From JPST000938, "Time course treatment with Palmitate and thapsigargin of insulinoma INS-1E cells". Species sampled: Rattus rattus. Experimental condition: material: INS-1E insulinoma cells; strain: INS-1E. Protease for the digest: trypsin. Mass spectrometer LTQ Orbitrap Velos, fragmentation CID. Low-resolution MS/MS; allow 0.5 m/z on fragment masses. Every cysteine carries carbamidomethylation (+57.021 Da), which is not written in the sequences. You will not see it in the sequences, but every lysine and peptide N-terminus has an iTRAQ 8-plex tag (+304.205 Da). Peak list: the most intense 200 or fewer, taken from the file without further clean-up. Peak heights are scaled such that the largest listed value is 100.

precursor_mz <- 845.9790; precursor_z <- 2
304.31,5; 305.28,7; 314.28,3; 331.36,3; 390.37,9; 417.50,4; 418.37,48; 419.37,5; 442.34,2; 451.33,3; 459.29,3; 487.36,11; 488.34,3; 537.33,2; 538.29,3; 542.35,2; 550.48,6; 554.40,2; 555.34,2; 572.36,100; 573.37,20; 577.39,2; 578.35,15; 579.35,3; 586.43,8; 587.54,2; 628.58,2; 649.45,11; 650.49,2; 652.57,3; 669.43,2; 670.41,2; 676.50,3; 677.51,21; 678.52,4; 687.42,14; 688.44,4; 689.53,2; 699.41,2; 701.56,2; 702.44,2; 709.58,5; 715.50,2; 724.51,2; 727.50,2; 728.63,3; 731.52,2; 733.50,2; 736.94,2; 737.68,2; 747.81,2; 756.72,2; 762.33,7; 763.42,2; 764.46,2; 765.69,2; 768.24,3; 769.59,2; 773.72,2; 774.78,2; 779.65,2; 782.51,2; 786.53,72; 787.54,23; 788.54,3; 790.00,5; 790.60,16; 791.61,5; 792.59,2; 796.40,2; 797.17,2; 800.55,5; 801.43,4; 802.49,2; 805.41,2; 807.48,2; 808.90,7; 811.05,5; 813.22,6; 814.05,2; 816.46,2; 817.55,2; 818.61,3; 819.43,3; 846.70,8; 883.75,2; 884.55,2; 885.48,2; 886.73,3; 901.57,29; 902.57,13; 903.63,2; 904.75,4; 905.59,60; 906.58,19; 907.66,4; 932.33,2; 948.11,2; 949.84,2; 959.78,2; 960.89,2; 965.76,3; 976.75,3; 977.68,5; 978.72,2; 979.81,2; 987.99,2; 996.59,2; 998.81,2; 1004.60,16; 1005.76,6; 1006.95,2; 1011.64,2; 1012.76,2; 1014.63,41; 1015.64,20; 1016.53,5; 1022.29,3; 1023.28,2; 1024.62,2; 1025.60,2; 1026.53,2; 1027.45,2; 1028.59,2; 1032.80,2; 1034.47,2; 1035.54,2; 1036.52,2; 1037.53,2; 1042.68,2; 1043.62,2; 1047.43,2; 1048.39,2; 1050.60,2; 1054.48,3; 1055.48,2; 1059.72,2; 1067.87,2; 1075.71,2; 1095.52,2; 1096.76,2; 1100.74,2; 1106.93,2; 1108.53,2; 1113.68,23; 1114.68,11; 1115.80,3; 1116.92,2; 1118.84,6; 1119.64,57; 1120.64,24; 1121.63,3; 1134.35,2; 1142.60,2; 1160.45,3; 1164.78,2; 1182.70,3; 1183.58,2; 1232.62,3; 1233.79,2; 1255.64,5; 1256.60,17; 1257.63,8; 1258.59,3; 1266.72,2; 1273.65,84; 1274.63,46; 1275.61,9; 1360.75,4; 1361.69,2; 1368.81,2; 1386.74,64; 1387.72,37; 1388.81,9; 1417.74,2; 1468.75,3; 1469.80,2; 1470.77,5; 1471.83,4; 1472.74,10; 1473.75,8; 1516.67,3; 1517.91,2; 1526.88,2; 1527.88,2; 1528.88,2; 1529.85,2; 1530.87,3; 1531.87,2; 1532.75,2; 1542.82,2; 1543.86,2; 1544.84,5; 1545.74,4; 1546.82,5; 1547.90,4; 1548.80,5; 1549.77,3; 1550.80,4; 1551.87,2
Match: ICVLDVDLQGVR
ID confidence: 99%
Could also be: none in contention
Modified residues: only the fixed ones | Monoisotopic mass: 1689.9390 Da | Mass error: +2.6 ppm | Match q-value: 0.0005 | Measured neutral mass: 1689.943 Da
Assignments:
314.28  y(3)-NH3
331.36  y(3)
390.37  a(1)
418.37  b(1)
419.37  b(1) isotope
459.29  y(4)
550.48  a(2)
555.34  y(5)-NH3
572.36  y(5)
573.37  y(5) isotope
578.35  b(2)
579.35  b(2) isotope
649.45  a(3)
677.51  b(3)
678.52  b(3) isotope
687.42  y(6)
688.44  y(6) isotope
786.53  y(7)
787.54  y(7) isotope
790.60  b(4)
791.61  b(4) isotope
901.57  y(8)
902.57  y(8) isotope
905.59  b(5)
906.58  b(5) isotope
996.59  y(9)-H2O
1004.60  b(6)
1005.76  b(6) isotope
1014.63  y(9)
1015.64  y(9) isotope
1113.68  y(10)
1114.68  y(10) isotope
1119.64  b(7)
1120.64  b(7) isotope
1256.60  y(11)-NH3
1257.63  y(11)-NH3 isotope
1273.65  y(11)
1274.63  y(11) isotope
1360.75  b(9)
1361.69  b(9) isotope
1417.74  b(10)